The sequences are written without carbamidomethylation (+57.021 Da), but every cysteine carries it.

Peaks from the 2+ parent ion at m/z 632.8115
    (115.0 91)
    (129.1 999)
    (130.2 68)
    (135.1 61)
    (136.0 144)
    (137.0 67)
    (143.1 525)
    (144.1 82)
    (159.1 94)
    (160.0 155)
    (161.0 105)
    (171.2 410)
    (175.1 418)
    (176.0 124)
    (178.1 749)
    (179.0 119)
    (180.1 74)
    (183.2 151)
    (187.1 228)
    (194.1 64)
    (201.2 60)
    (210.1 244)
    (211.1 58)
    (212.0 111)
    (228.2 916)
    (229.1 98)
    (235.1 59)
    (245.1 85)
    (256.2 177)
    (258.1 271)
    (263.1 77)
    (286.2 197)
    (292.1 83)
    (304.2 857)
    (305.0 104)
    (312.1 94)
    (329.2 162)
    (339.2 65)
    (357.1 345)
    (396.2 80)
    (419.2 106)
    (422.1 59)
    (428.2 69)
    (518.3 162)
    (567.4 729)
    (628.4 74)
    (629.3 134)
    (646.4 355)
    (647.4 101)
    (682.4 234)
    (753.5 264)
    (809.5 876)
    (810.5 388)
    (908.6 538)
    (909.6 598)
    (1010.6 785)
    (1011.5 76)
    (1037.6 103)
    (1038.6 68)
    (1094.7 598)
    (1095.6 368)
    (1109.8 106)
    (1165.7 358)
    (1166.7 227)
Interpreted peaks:
- 175.1: y1 +R
- 304.2: y2 +E
- 419.2: y3 +D
- 518.3: y4 +V
- 646.4: y5 +Q
- 809.5: y6 +Y
- 908.6: y7 +V
- 1037.6: y8 +E
- 1094.7: y9 +G
- 1165.7: y10 +A
- 171.2: b2 +VA
- 228.2: b3 +G
- 357.1: b4 +E
- 286.2: y2-H2O
- 628.4: y5-H2O
- 629.3: y5-NH3
- 396.2: y6-H2O^2
- 210.1: b3-H2O
- 339.2: b4-H2O
- 143.1: a2
- 329.2: a4
- 428.2: a5
- 136.0: imm Y
- 647.4: y5 13C
- 810.5: y6 13C
- 1038.6: y8 13C
- 1095.6: y9 13C
- 1166.7: y10 13C
Peptide: VAGEVYQVDER [99%]
PTMs: none | Molecular formula: C54H85N15O20 | Monoisotopic mass: 1263.6095 Da | Precursor error: -0.9 ppm | Bonds covered: 10 of 10 | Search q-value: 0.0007 | Measured neutral mass: 1263.608 Da | Order not shown by the fragments: none

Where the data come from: For digestion, trypsin was used. The fragmentation method was HCD. MS2 resolution: low (0.5 m/z tolerance).